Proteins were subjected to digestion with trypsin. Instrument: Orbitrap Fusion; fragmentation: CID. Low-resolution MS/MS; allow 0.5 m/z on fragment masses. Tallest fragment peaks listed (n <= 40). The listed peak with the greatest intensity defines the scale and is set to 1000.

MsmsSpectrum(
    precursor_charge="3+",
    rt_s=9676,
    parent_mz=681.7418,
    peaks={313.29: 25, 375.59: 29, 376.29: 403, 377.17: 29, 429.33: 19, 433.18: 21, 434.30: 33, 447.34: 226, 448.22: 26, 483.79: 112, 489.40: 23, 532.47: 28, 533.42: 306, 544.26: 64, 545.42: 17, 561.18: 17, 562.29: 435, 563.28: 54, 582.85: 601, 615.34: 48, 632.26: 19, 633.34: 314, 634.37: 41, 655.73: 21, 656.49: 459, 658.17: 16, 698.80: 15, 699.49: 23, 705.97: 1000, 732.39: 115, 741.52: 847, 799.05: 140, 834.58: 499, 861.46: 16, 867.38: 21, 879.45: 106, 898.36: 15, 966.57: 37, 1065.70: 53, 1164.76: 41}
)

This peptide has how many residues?
Number of residues: 16.

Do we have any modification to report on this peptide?
Yes, the following: a TMT 6/10/11-plex tag on the N-terminus and a TMT 6/10/11-plex tag on K16.

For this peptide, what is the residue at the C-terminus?
Lysine (K).

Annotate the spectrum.
376.29 → y1
377.17 → y1 13C
447.34 → y2
448.22 → y2 13C
483.79 → b8^2+
489.40 → b3
533.42 → b9^2+
544.26 → y3-H2O
545.42 → y3-H2O 13C
562.29 → y3
563.28 → y3 13C
582.85 → b10^2+
633.34 → y4
634.37 → y4 13C
656.49 → b11^2+
699.49 → b5
705.97 → b12^2+
732.39 → y5
741.52 → b13^2+
799.05 → b14^2+
834.58 → b15^2+
867.38 → b7
879.45 → y6
966.57 → b8
1065.70 → b9
1164.76 → b10

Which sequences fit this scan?
(+229.16)-GMAPLPAVVVFVADAK(+229.16)
Match confidence: firm